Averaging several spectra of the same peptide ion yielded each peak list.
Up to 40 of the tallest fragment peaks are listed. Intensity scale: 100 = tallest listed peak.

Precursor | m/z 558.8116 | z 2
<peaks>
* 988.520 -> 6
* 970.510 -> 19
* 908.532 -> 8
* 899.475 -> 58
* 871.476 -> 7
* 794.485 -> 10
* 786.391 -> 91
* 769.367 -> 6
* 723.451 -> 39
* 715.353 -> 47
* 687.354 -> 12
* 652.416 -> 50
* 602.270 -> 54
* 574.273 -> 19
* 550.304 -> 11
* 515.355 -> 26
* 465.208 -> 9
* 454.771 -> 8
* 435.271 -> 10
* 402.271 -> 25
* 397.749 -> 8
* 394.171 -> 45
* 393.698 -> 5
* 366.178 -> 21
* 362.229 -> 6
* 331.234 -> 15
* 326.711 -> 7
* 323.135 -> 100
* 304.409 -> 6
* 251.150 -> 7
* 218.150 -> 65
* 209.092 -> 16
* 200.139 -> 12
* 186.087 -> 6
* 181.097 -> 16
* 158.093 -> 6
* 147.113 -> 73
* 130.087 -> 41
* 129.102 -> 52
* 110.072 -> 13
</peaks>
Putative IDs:
  Q(pyro)PNAAHLALAK: confident
PTMs: cyclisation to pyroglutamate on Q1
Chemical formula: C50H81N15O14
Monoisotopic mass: 1115.6087 Da
Share of listed intensity explained: 99%
Organism: Escherichia coli
Order not shown by the fragments: Q1-P2
Peak assignments: 110.072 = imm(H) | 129.102 = y1-H2O | 130.087 = y1-NH3 | 147.113 = y1 | 158.093 = int NA-CO | 181.097 = a2 | 186.087 = int NA | 200.139 = y2-H2O | 209.092 = b2 | 218.150 = y2 | 251.150 = int HL | 323.135 = b3 | 326.711 = y6++ | 331.234 = y3 | 362.229 = y7++ | 366.178 = a4 | 393.698 = b8++ | 394.171 = b4 | 397.749 = y8++ | 402.271 = y4 | 435.271 = int HLAL | 454.771 = y9++ | 465.208 = b5 | 515.355 = y5 | 550.304 = p-NH3++ | 574.273 = a6 | 602.270 = b6 | 652.416 = y6 | 687.354 = a7 | 715.353 = b7 | 723.451 = y7 | 769.367 = b8-NH3 | 786.391 = b8 | 794.485 = y8 | 871.476 = a9 | 899.475 = b9 | 908.532 = y9 | 970.510 = b10

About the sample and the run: The sample derives from Escherichia coli. Tandem mass spectra were obtained by HCD.